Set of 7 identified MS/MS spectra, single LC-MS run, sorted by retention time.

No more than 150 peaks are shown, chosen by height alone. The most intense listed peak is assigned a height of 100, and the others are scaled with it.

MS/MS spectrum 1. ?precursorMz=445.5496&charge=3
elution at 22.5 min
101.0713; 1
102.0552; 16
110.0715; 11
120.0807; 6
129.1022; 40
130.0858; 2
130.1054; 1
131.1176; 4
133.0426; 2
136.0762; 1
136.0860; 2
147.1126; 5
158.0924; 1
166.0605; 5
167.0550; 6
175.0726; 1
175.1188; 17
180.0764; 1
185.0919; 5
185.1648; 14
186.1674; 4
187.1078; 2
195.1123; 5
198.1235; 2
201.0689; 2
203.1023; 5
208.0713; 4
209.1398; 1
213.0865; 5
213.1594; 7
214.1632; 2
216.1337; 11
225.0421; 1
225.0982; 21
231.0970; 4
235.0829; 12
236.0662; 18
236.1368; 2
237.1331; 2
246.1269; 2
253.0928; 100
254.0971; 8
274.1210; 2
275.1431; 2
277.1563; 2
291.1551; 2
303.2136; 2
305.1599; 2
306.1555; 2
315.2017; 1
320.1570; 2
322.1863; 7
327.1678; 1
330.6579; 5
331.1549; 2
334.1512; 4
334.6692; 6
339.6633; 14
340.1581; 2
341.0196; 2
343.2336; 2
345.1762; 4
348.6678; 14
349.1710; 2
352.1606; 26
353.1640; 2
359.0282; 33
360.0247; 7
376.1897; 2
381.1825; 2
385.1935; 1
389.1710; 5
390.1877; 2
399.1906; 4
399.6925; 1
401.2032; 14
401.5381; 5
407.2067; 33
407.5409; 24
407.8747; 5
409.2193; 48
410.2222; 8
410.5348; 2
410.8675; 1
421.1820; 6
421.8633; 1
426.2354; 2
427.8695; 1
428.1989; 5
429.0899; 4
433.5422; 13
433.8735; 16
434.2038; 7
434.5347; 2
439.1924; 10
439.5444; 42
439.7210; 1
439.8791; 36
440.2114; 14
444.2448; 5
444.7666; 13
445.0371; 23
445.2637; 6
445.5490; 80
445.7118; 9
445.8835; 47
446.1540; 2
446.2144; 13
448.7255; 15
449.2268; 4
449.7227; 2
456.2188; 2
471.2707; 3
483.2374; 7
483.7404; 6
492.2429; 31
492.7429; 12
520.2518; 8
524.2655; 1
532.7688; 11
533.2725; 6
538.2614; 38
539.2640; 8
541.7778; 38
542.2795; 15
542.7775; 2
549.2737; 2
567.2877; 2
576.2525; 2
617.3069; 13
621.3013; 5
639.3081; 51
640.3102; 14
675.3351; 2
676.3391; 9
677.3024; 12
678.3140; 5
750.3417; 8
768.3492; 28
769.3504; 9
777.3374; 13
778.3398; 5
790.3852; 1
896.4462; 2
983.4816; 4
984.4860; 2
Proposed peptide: DHVSKETESFR [99%]
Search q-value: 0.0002; From protein: Zinc finger protein 620 (ZNF620, Q6ZNG0); Species: Homo sapiens
Peak labels: y1 at 175.1188, y2 at 322.1863, y3 at 409.2193, y4 at 538.2614, y5 at 639.3081, y5 2+ at 320.1570, y6 at 768.3492, y7 at 896.4462, y7 2+ at 448.7255, y8 at 983.4816, y8 2+ at 492.2429, y9 2+ at 541.7778, y10 3+ at 407.2067, b2 at 253.0928, b3 at 352.1606, b4 at 439.1924, b5 at 567.2877, b6 2+ at 348.6678, b7 2+ at 399.1906, y1-NH3 at 158.0924, y2-NH3 at 305.1599, y4-H2O at 520.2518, y5-H2O at 621.3013, y6-H2O at 750.3417, y7-H2O 2+ at 439.7210, y8-H2O 2+ at 483.2374, y9-H2O 2+ at 532.7688, b2-H2O at 235.0829, b3-H2O at 334.1512, b4-H2O at 421.1820, b5-H2O at 549.2737, b5-H2O 2+ at 275.1431, b6-H2O at 678.3140, b6-H2O 2+ at 339.6633, b6-NH3 2+ at 340.1581, b7-H2O 2+ at 390.1877, a2 at 225.0982, p-H2O 3+ at 439.5444, p 3+ at 445.5490, internal VS at 187.1078, internal SK-H2O at 198.1235, internal ET-CO at 203.1023, internal HV-CO at 209.1398, internal ET-H2O at 213.0865, internal SK at 216.1337, internal ET at 231.0970, internal HV at 237.1331, internal VSK at 315.2017, internal SKE-H2O at 327.1678, internal SKE at 345.1762, internal VSKE at 444.2448, imm. E at 102.0552, imm. H at 110.0715, imm. F at 120.0807, b2 isotope at 254.0971, b6 2+ isotope at 349.1710, b3 isotope at 353.1640, b7 2+ isotope at 399.6925, y10 3+ isotope at 407.5409, y10 3+ 2nd isotope at 407.8747, y3 isotope at 410.2222, p-H2O 3+ isotope at 439.8791, p-H2O 3+ 2nd isotope at 440.2114, p 3+ isotope at 445.8835, p 3+ 2nd isotope at 446.2144, y7 2+ isotope at 449.2268, y8-H2O 2+ isotope at 483.7404, y8 2+ isotope at 492.7429, y9-H2O 2+ isotope at 533.2725, y4 isotope at 539.2640, y9 2+ isotope at 542.2795, y9 2+ 2nd isotope at 542.7775, y5 isotope at 640.3102, y6 isotope at 769.3504, y8 isotope at 984.4860

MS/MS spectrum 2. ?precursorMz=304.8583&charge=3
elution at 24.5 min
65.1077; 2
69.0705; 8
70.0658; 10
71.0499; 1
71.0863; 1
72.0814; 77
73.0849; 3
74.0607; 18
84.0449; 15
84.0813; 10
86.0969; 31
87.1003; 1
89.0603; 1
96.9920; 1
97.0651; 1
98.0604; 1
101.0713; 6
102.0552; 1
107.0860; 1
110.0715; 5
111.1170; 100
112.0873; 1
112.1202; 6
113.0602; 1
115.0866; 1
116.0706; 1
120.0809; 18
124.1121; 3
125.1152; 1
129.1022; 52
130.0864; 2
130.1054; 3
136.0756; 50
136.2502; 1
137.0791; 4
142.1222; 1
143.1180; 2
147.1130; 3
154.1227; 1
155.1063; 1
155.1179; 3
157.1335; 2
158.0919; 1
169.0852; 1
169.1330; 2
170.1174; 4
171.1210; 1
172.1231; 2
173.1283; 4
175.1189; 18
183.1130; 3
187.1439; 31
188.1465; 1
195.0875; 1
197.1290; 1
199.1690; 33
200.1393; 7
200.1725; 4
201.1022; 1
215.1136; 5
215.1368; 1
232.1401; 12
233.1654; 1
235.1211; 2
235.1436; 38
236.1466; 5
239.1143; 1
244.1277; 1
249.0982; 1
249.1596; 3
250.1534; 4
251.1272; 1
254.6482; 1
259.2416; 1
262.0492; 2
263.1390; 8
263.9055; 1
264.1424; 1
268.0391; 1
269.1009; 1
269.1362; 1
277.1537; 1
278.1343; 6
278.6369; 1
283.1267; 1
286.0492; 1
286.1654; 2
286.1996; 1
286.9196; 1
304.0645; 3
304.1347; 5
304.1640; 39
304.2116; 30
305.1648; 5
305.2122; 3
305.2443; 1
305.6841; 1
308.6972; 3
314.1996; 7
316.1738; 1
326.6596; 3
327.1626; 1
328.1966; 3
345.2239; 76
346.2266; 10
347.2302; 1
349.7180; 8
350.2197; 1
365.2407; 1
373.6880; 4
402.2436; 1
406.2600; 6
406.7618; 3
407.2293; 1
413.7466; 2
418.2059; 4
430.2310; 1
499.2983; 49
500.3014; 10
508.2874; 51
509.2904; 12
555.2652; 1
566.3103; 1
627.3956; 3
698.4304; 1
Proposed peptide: TLAKPNIR [99%]
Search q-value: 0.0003; From protein: Trifunctional enzyme subunit beta, mitochondrial (HADHB, P55084); Species: Homo sapiens
Peak labels: y1 at 175.1189, y3 at 402.2436, y4 at 499.2983, y4 2+ at 250.1534, y5 at 627.3956, y5 2+ at 314.1996, y6 at 698.4304, y6 2+ at 349.7180, y7 2+ at 406.2600, b2 at 215.1368, y1-NH3 at 158.0919, b2-H2O at 197.1290, a1 at 74.0607, a2 at 187.1439, imm. P at 70.0658, imm. K-NH3 at 84.0813, imm. L/I at 86.0969, imm. R-NH3 at 112.0873, imm. L/I isotope at 87.1003, a2 isotope at 188.1465, y6 2+ isotope at 350.2197, y7 2+ isotope at 406.7618, y4 isotope at 500.3014

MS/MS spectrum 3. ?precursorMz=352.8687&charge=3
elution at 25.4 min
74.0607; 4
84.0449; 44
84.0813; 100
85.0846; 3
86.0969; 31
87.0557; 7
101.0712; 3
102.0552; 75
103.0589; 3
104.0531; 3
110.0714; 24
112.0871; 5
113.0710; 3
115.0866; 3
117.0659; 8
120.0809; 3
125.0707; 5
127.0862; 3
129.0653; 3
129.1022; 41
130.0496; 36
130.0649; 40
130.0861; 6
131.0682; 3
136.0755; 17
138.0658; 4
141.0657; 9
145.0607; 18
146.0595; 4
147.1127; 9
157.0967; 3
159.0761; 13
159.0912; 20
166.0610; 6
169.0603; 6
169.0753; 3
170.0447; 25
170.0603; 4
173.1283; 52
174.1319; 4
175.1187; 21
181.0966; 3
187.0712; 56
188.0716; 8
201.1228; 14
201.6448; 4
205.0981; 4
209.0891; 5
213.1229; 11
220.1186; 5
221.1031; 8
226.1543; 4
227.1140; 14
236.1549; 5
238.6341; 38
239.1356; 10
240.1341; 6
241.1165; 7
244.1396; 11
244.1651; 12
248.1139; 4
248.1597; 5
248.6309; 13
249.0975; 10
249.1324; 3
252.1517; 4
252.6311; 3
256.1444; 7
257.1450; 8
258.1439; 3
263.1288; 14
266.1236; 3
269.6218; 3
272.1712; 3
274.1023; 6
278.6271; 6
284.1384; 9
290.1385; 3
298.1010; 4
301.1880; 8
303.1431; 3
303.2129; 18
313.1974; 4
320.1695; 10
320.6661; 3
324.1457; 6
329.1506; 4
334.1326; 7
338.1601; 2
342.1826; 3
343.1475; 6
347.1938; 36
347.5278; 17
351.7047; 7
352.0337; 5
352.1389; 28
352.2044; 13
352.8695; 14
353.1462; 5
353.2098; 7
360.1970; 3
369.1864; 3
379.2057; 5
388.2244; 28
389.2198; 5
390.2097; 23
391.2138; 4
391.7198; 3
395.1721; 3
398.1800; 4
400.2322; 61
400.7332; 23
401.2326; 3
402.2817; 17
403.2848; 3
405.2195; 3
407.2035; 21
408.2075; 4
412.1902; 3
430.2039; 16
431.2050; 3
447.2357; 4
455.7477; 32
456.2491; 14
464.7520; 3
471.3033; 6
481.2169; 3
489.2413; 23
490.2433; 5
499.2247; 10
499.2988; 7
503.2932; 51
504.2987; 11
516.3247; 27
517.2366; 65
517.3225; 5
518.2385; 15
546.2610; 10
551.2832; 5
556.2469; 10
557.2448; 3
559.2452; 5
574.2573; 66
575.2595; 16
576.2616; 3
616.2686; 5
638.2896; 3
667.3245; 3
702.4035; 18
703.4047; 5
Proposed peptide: KEPWNVKR [99%]
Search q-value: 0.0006
Peak labels: y1 at 175.1187, y2 at 303.2129, y3 at 402.2817, y3 2+ at 201.6448, y4 at 516.3247, y5 at 702.4035, y6 2+ at 400.2322, y7 2+ at 464.7520, b2 at 258.1439, y4-NH3 at 499.2988, y7-H2O 2+ at 455.7477, b2-H2O at 240.1341, b2-NH3 at 241.1165, b5-NH3 at 638.2896, b6-NH3 2+ at 369.1864, p-NH3 3+ at 347.1938, p 3+ at 352.8695, imm. E-H2O at 84.0449, imm. K-NH3 at 84.0813, imm. N at 87.0557, imm. E at 102.0552, imm. R-NH3 at 112.0871, imm. W at 159.0912, imm. K-NH3 isotope at 85.0846, imm. E isotope at 103.0589, p-NH3 3+ isotope at 347.5278, y6 2+ isotope at 400.7332, y6 2+ 2nd isotope at 401.2326, y3 isotope at 403.2848, y7-H2O 2+ isotope at 456.2491, y5 isotope at 703.4047

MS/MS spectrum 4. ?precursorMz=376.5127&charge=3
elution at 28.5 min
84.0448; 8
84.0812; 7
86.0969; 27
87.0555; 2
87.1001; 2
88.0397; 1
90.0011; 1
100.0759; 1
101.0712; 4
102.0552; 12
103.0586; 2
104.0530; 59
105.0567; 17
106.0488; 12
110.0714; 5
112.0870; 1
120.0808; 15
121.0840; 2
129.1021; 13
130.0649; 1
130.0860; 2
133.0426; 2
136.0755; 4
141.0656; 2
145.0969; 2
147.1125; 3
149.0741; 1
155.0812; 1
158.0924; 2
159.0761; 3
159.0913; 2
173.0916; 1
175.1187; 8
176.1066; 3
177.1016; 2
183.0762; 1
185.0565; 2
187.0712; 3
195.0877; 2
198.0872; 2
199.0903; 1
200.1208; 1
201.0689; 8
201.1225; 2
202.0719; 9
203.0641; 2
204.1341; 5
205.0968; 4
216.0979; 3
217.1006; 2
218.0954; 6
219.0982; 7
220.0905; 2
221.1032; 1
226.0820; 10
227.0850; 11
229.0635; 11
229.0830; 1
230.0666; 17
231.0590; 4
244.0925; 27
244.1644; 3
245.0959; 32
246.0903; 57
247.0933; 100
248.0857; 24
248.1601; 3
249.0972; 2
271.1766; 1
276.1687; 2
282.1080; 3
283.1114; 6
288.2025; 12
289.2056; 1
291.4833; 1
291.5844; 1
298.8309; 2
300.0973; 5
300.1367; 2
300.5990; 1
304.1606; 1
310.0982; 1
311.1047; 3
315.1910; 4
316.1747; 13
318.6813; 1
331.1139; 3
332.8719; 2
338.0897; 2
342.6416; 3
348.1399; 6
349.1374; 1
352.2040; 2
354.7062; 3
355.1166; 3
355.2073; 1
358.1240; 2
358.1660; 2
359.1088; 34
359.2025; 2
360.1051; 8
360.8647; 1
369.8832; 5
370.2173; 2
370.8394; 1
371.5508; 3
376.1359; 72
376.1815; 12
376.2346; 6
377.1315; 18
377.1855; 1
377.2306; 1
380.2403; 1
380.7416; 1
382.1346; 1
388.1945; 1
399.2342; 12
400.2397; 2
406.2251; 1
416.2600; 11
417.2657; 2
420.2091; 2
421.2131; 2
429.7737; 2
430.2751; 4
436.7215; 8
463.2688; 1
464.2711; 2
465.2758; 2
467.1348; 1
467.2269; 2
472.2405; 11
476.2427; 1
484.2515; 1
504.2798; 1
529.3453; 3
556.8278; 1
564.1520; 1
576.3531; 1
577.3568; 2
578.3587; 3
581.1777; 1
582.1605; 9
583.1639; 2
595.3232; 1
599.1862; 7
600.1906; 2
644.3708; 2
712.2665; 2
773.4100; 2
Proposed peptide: C[Carbamidomethyl]GHEDLQLR [90%]
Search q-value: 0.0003; From protein: Zinc finger protein 430 (ZNF430, Q9H8G1); Species: Homo sapiens
Peak labels: y1 at 175.1187, y2 at 288.2025, y3 at 416.2600, y4 at 529.3453, y5 at 644.3708, y6 at 773.4100, y7 3+ at 304.1606, y8 2+ at 484.2515, b3 at 355.1166, b5 at 599.1862, b5 2+ at 300.0973, b6 at 712.2665, y1-NH3 at 158.0924, y2-NH3 at 271.1766, y3-NH3 at 399.2342, y3-NH3 2+ at 200.1208, b5-H2O at 581.1777, a1 at 133.0426, p-NH3 3+ at 370.8394, imm. E-H2O at 84.0448, imm. L/I at 86.0969, imm. D at 88.0397, imm. Q at 101.0712, imm. E at 102.0552, imm. H at 110.0714, imm. R-NH3 at 112.0870, imm. L/I isotope at 87.1001, imm. E isotope at 103.0586, y2 isotope at 289.2056, b5 2+ isotope at 300.5990, y3-NH3 isotope at 400.2397, y3 isotope at 417.2657, b5 isotope at 600.1906

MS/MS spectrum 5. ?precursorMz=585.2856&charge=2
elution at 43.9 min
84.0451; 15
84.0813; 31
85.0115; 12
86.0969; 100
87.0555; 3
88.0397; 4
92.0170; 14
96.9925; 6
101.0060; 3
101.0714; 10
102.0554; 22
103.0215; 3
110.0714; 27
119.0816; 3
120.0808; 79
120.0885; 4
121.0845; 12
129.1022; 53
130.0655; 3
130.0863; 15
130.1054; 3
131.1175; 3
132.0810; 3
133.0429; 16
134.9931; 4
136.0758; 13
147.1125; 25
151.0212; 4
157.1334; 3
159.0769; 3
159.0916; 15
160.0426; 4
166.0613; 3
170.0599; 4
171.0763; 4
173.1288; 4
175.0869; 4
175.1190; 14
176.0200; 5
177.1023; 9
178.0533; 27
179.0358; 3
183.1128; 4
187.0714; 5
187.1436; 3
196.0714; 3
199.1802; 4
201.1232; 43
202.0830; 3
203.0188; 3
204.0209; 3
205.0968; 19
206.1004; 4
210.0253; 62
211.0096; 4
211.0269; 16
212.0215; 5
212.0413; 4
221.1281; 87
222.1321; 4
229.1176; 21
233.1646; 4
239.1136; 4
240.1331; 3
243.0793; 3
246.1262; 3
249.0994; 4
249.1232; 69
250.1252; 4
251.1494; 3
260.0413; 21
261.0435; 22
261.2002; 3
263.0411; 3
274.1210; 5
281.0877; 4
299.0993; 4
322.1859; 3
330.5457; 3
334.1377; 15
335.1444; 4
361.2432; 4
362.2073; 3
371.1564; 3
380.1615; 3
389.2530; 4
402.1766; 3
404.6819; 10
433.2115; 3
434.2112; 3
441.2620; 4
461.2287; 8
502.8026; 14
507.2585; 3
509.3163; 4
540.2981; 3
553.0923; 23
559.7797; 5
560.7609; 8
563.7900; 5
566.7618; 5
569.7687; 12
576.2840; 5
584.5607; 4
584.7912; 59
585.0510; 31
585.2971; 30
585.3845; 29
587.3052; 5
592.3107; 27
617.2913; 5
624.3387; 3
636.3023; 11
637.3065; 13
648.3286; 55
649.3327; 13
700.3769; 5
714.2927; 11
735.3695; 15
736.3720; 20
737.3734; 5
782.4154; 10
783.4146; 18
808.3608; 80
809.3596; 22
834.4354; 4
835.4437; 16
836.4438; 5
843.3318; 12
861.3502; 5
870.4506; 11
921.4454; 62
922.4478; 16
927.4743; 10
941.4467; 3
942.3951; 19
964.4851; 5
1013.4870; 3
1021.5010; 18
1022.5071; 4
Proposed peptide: TFIC[Carbamidomethyl]GSDLTR [98%]
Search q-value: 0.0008; From protein: Zinc finger protein 566 (ZNF566, Q969W8); Species: Homo sapiens
Peak labels: y1 at 175.1190, y3 at 389.2530, y6 at 648.3286, y7 at 808.3608, y7 2+ at 404.6819, y8 at 921.4454, y8 2+ at 461.2287, b2 at 249.1232, b3 at 362.2073, a2 at 221.1281, p-H2O 2+ at 576.2840, imm. L/I at 86.0969, imm. D at 88.0397, imm. F at 120.0808, imm. C(cam) at 133.0429, imm. F isotope at 121.0845, a2 isotope at 222.1321, b2 isotope at 250.1252, y6 isotope at 649.3327, y7 isotope at 809.3596, y8 isotope at 922.4478

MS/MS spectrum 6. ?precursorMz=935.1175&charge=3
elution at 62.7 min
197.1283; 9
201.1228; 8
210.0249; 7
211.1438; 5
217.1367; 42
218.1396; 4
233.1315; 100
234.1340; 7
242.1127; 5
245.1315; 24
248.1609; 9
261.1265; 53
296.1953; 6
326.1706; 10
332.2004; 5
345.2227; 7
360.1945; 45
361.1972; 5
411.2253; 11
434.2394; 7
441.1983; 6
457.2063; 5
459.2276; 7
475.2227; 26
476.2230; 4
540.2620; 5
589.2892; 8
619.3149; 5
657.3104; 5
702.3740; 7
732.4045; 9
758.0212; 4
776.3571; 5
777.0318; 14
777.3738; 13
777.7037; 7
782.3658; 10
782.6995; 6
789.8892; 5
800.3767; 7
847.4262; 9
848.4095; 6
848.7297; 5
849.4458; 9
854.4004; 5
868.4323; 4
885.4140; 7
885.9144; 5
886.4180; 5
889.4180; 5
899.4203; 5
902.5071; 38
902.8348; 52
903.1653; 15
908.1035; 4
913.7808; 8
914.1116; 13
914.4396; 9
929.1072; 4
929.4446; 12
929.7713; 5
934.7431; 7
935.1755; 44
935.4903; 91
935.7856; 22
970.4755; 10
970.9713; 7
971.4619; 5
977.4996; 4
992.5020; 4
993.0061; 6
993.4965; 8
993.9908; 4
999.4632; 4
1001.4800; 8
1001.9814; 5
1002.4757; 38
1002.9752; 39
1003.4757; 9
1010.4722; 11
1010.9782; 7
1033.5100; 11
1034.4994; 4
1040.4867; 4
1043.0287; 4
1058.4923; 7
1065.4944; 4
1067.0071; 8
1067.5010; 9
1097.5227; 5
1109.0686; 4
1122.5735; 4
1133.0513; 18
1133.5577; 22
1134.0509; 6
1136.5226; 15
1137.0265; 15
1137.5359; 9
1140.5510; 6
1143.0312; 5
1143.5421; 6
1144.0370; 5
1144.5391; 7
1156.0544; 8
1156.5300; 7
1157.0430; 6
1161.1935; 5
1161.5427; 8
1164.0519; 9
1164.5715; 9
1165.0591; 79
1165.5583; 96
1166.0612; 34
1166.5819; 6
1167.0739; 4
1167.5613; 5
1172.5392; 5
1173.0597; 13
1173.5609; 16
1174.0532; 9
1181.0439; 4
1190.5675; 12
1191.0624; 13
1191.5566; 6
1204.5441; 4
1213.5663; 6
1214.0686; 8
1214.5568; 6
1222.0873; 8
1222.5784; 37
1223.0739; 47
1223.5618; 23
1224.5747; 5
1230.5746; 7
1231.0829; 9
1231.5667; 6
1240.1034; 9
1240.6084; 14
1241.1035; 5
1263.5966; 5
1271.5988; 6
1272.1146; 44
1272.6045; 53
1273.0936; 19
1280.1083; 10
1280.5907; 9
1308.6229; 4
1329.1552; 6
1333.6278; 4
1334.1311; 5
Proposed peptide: M[Oxidation]IVDPVEPHGEM[Oxidation]KFQWDLNAWTK [90%]
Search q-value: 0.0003; From protein: Transcription intermediary factor 1-beta (TRIM28, Q13263); Species: Homo sapiens
Peak labels: y2 at 248.1609, y3 at 434.2394, y5 at 619.3149, y6 at 732.4045, y7 at 847.4262, y8 at 1033.5100, y10 at 1308.6229, y14 2+ at 885.4140, y16 2+ at 1002.4757, y17 2+ at 1067.0071, y19 2+ at 1165.0591, y20 2+ at 1222.5784, y21 2+ at 1272.1146, y21 3+ at 848.4095, b2 at 261.1265, b3 at 360.1945, b4 at 475.2227, b7 at 800.3767, b9 at 1034.4994, y9-NH3 at 1144.5391, y16-CH4SO 2+ at 970.4755, y17-NH3 2+ at 1058.4923, y19-CH4SO 2+ at 1133.0513, y19-H2O 2+ at 1156.0544, y19-NH3 2+ at 1156.5300, y20-CH4SO 2+ at 1190.5675, y20-H2O 2+ at 1213.5663, y21-CH4SO 2+ at 1240.1034, y21-NH3 2+ at 1263.5966, b2-CH4SO at 197.1283, b3-CH4SO at 296.1953, b4-CH4SO at 411.2253, b4-H2O at 457.2063, b7-H2O at 782.3658, a2 at 233.1315, a3 at 332.2004, p-CH4SO 3+ at 913.7808, p-H2O 3+ at 929.1072, p-NH3 3+ at 929.4446, internal PVE at 326.1706, internal DPVE at 441.1983, a2 isotope at 234.1340, b3 isotope at 361.1972, b4 isotope at 476.2230, y14 2+ isotope at 885.9144, y14 2+ 2nd isotope at 886.4180, p-CH4SO 3+ isotope at 914.1116, p-CH4SO 3+ 2nd isotope at 914.4396, p-NH3 3+ isotope at 929.7713, y16-CH4SO 2+ isotope at 970.9713, y16 2+ isotope at 1002.9752, y16 2+ 2nd isotope at 1003.4757, y17 2+ isotope at 1067.5010, y19-CH4SO 2+ isotope at 1133.5577, y19-CH4SO 2+ 2nd isotope at 1134.0509, y19 2+ isotope at 1165.5583, y19 2+ 2nd isotope at 1166.0612, y20-CH4SO 2+ isotope at 1191.0624, y20-CH4SO 2+ 2nd isotope at 1191.5566, y20-H2O 2+ isotope at 1214.0686, y20 2+ isotope at 1223.0739, y21-CH4SO 2+ isotope at 1240.6084, y21-CH4SO 2+ 2nd isotope at 1241.1035

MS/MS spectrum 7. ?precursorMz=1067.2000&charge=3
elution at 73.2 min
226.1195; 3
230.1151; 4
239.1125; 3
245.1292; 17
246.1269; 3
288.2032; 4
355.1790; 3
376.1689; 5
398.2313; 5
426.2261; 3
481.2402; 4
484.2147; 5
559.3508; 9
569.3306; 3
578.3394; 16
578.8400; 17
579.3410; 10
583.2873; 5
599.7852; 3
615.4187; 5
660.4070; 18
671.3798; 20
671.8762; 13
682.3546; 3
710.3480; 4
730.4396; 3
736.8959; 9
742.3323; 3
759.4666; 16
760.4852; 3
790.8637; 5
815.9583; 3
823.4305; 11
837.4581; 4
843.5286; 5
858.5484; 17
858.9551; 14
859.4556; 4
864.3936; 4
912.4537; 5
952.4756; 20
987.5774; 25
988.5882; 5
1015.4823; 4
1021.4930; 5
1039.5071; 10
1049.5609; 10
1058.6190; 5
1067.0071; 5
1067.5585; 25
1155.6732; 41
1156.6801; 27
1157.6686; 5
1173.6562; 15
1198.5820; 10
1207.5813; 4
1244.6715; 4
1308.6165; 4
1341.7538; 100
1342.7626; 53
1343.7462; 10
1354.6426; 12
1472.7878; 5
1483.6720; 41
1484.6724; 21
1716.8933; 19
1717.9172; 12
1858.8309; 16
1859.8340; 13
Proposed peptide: THEITQLESWEEPFMPAWEVVTSAILR [99%]
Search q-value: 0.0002; From protein: Zinc finger protein 773 (ZNF773, Q6PK81); Species: Homo sapiens
Peak labels: y2 at 288.2032, y5 at 559.3508, y6 at 660.4070, y7 at 759.4666, y8 at 858.5484, y9 at 987.5774, y10 at 1173.6562, y12 at 1341.7538, y12 2+ at 671.3798, y13 at 1472.7878, y13 2+ at 736.8959, y15 at 1716.8933, y15 2+ at 858.9551, b2 at 239.1125, b4 at 481.2402, b6 at 710.3480, b7 at 823.4305, b8 at 952.4756, b9 at 1039.5071, b11 at 1354.6426, b12 at 1483.6720, b12 2+ at 742.3323, b13 2+ at 790.8637, b14 2+ at 864.3936, b15 at 1858.8309, y10-H2O at 1155.6732, y10-H2O 2+ at 578.3394, b9-H2O at 1021.4930, b10-H2O at 1207.5813, a6 at 682.3546, internal TQ at 230.1151, internal PF at 245.1292, internal PAW at 355.1790, internal PFM at 376.1689, internal PAWEV at 583.2873, y10-H2O 2+ isotope at 578.8400, y10-H2O 2+ 2nd isotope at 579.3410, y12 2+ isotope at 671.8762, y15 2+ isotope at 859.4556, y9 isotope at 988.5882, y10-H2O isotope at 1156.6801, y12 isotope at 1342.7626, b12 isotope at 1484.6724, b15 isotope at 1859.8340

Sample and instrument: Taxonomy: Homo sapiens. Sample details: strain: HEK293T; material: cells; genotype: FLAG-KAP1 overexpression. The digest was prepared with trypsin. Data were collected with HCD fragmentation on Q Exactive.